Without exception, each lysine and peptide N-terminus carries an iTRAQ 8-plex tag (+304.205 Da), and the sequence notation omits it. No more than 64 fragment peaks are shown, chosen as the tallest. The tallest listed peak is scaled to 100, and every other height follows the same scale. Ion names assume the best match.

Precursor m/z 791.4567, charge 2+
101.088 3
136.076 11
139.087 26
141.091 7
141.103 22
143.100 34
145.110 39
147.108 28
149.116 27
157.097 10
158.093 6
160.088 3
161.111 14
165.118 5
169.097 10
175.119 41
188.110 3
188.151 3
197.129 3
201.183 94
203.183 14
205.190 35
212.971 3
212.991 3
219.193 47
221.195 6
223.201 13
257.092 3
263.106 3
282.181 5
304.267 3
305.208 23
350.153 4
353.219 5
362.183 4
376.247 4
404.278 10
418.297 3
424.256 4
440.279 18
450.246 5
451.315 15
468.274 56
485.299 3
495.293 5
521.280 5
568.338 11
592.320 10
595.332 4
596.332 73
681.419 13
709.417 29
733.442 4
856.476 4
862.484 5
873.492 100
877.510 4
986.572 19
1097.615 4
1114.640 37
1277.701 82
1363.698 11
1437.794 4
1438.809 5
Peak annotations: y1 175.119 | y4 450.246 | y5 521.280 | y6 592.320 | y9 873.492 | y10 986.572 | y11 1114.640 | b1 468.274 | b2 596.332 | b3 709.417 | b5 877.510 | y1-17 158.093 | y3-17 362.183 | y9-17 856.476 | y11-17 1097.615 | a1 440.279 | a2 568.338 | a3 681.419 | int PA-28 141.103 | int PA 169.097 | int IPA 282.181 | int PALA 353.219 | int PALAA 424.256 | int PALAAA 495.293 | immonium Y 136.076
Proposed peptide: YQIPALAAAGFR
Probability: 0.99
Elemental formula: C67[13C]7H116N19[15N]O18 | Error: +0.4 ppm | Explained intensity: 45% | Backbone bonds with an ion: 8 of 11 | Taxon: Acanthochromis polyacanthus | Measured neutral mass: 1580.899 Da

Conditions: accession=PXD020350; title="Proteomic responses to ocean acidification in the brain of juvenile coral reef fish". In terms of species, the sample is from Acanthochromis polyacanthus. Recorded for this sample: material: whole brain; time: juvenile, 5 weeks old; extract: protein, tryptic peptides, SCX fractionated; mixed channels: control and elevated CO2 (short-term, long-term, inter-generational) for sensitive and tolerant parental phenotypes. Digestion of the proteins employed trypsin. The mass spectrometer used for acquisition was Q Exactive HF.